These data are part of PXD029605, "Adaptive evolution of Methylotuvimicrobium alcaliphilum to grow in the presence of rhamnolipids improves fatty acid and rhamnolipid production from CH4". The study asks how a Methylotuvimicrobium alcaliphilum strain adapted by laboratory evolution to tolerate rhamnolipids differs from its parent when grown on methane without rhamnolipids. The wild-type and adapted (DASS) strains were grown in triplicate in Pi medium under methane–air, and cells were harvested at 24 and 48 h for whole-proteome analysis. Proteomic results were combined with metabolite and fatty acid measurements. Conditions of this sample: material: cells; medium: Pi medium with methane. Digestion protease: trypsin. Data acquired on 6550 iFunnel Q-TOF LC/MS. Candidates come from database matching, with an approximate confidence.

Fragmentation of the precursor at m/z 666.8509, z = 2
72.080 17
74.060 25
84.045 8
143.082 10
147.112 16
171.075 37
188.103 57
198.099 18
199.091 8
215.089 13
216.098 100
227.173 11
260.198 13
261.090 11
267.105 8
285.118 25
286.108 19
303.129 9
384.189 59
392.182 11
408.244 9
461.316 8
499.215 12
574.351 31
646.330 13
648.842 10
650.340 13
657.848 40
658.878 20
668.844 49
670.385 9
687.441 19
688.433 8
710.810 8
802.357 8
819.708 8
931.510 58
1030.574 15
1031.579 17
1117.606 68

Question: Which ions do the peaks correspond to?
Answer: 216.098: b(2) | 1117.606: y(10) | 384.189: b(4)-H2O | 931.510: y(8) | 188.103: a(2) | 657.848: precursor-H2O^2 | 574.351: y(5) | 285.118: b(3)-H2O | 74.060: immonium T | 687.441: y(6) | 286.108: b(3)-NH3 | 72.080: immonium V | 1031.579: y(9)+i | 147.112: y(1) | 1030.574: y(9) | 260.198: y(2) | 499.215: b(5)-H2O | 227.173: int IL | 303.129: b(3) | 84.045: immonium E-H2O

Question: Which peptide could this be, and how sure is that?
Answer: NTSVDEINSILK [very strong]

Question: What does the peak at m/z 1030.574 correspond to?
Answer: What appears at m/z 1030.574 is y(9), namely the last 9 residues (VDEINSILK), charge 1+.

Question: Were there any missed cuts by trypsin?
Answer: None.

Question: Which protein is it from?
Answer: Glyceraldehyde-3-phosphate dehydrogenase (gap, G4T2L6), residues 254 to 265.

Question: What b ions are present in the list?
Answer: b2 and b3.